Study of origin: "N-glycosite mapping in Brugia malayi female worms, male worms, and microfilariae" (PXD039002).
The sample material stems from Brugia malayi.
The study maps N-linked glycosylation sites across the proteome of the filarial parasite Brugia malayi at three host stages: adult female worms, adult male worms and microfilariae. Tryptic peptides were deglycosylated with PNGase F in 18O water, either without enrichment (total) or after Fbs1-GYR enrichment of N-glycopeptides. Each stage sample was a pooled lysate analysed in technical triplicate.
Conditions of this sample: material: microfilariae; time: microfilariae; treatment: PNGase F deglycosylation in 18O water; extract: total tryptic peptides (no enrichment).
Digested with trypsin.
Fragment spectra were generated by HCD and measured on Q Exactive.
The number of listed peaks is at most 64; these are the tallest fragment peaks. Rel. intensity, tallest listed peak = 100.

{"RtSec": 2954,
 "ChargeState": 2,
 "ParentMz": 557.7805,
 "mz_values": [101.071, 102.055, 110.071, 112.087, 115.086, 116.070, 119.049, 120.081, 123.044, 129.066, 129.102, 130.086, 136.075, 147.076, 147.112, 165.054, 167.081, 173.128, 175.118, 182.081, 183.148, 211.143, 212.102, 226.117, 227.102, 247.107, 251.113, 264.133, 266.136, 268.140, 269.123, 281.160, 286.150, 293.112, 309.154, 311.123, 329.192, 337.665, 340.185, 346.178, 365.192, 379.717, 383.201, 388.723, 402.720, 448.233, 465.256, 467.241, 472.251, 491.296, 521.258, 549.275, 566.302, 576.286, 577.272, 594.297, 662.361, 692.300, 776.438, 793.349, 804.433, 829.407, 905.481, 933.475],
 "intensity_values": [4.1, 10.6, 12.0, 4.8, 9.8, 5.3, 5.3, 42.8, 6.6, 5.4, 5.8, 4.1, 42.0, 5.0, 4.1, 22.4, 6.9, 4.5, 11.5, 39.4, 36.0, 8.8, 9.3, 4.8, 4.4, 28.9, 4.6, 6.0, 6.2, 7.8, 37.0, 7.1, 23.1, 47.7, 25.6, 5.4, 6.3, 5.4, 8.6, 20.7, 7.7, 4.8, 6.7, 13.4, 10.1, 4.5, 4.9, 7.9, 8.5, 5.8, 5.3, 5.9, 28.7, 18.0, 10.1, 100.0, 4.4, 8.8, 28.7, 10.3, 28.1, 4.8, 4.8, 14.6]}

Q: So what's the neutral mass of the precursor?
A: The calculation (m/z − 1.00728) × 2 returns 1113.546 Da.

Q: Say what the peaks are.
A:
  182.081 y1 +Y
  311.123 y2 +E
  521.258 y4 +PI
  829.407 y7 +PPN
  286.150 b2 +ER
  383.201 b3 +P
  594.297 b5 +PN
  346.178 b6^2 +P
  804.433 b7 +I
  402.720 b7^2
  933.475 b8 +E
  467.241 b8^2
  293.112 y2-H2O
  268.140 b2-H2O
  269.123 b2-NH3
  365.192 b3-H2O
  576.286 b5-H2O
  577.272 b5-NH3
  337.665 b6-NH3^2
  102.055 a1
  566.302 a5
  776.438 a7
  905.481 a8
  183.148 int PI-CO
  211.143 int PI
  212.102 int PN
  309.154 int PPN
  340.185 int PIE
  465.256 int RPPN
  112.087 Imm-R-NH3
  136.075 Imm-Y

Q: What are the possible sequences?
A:
1. ERPPNPIEY | 99%